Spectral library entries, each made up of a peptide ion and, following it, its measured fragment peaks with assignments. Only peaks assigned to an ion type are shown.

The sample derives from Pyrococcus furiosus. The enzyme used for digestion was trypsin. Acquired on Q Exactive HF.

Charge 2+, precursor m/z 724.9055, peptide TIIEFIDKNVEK
120.081, 23% <imm. F> / 129.103, 19% <y1-H2O> / 130.087, 8% <y1-NH3> / 147.113, 13% <y1> / 187.145, 100% <a2>
215.139, 76% <b2> / 243.135, 27% <IE internal> / 258.146, 29% <y2-H2O> / 277.121, 5% <EF internal> / 328.227, 5% <b3>
617.361, 8% <y5> / 732.393, 9% <y6> / 992.544, 8% <y8> / 1121.595, 8% <y9> / 1234.662, 9% <y10>
Confidence: 99%

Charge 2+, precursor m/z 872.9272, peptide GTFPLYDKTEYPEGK
120.081, 100% <imm. F> / 129.102, 14% <y1-H2O> / 136.076, 9% <imm. Y> / 147.113, 5% <y1> / 183.149, 11% <PL-CO internal>
204.135, 37% <y2> / 211.144, 22% <PL internal> / 288.134, 11% <b3-H2O> / 333.176, 5% <y3> / 430.229, 41% <y4>
593.290, 8% <y5> / 617.325, 8% <PLYDK internal> / 720.353, 7% <y12²⁺> / 823.388, 11% <y7> / 1066.509, 7% <y9>
Confidence: 99%

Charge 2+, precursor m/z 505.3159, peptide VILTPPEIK
185.165, 92% <a2> / 213.160, 18% <b2> / 260.197, 9% <y2> / 324.156, 12% <PPE internal> / 486.291, 7% <y4>
583.345, 100% <y5> / 684.395, 8% <y6> / 797.469, 9% <y7>
Confidence: 90%

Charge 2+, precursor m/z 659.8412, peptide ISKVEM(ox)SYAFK
120.081, 21% <imm. F> / 129.102, 100% <y1-H2O> / 130.087, 13% <y1-NH3> / 136.076, 15% <imm. Y> / 147.113, 22% <y1>
173.128, 8% <a2> / 201.124, 8% <b2> / 294.181, 18% <y2> / 365.221, 8% <y3> / 410.281, 4% <b4-H2O>
428.284, 6% <b4> / 528.287, 7% <y4> / 559.784, 7% <y9²⁺> / 571.298, 6% <y10-CH4SO²⁺> / 603.297, 7% <y10²⁺>
615.303, 8% <y5> / 827.392, 15% <y7-CH4SO> / 891.392, 8% <y7> / 926.456, 20% <y8-CH4SO> / 990.449, 16% <y8>
1141.594, 6% <y10-CH4SO>
Confidence: 99%

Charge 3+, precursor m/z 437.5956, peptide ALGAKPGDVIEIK
129.103, 100% <y1-H2O> / 147.113, 11% <y1> / 157.134, 57% <a2> / 185.129, 9% <b2> / 242.184, 2% <y2-H2O>
260.197, 8% <y2> / 270.108, 7% <PGD internal> / 369.178, 12% <PGDV internal> / 371.229, 5% <y3-H2O> / 389.240, 3% <y3>
435.752, 2% <y8²⁺> / 499.796, 3% <y9²⁺> / 502.323, 3% <y4> / 563.832, 2% <y11²⁺> / 564.333, 2% <y11²⁺ M+1>
601.389, 2% <y5> / 611.305, 10% <PGDVIE internal> / 773.445, 2% <y7> / 852.488, 1% <y8-H2O> / 870.493, 25% <y8>
Confidence: 99%

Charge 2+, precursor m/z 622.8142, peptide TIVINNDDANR
175.120, 8% <y1> / 187.145, 100% <a2> / 215.139, 53% <b2> / 289.163, 5% <y2> / 314.208, 6% <b3>
360.200, 11% <y3> / 475.226, 8% <y4> / 704.304, 6% <y6> / 818.337, 31% <y7> / 931.423, 22% <y8>
1030.496, 27% <y9>
Confidence: 99%